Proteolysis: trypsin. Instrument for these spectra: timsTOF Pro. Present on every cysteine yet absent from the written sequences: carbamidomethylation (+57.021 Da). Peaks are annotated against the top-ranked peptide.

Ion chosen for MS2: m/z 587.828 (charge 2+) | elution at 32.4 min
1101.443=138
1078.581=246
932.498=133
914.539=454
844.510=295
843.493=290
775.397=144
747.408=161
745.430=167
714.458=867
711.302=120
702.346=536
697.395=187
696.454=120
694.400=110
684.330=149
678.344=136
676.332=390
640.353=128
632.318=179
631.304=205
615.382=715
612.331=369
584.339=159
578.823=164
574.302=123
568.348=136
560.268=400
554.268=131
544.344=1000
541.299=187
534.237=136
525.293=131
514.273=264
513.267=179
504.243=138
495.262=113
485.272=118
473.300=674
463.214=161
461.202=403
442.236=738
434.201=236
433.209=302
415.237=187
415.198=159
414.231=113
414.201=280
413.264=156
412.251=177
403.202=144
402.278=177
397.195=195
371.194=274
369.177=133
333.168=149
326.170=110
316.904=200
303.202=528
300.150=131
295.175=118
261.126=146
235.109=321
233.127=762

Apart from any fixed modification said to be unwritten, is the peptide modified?
The answer is no.

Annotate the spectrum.
303.202 = y3 +VGK; 402.278 = y4 +V; 473.300 = y5 +A; 544.344 = y6 +A; 615.382 = y7 +A; 714.458 = y8 +V; 843.493 = y9 +E; 914.539 = y10 +A; 261.126 = b2 +PY; 461.202 = b4 +AE; 560.268 = b5 +V; 631.304 = b6 +A; 702.346 = b7 +A; 684.330 = b7-H2O; 233.127 = a2; 433.209 = a4; 578.823 = prec-H2O++; 235.109 = int. YA; 371.194 = int. AEVA

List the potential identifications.
  PYAEVAAAVVGK: 99%

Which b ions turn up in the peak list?
b2, b4, b5, b6 and b7.

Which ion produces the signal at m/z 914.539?
The ion y10 accounts for m/z 914.539: the last 10 residues (AEVAAAVVGK), charge 1+.

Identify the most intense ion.
The signal at m/z 544.344 is annotated y6: the last 6 residues (AAVVGK), charge 1+.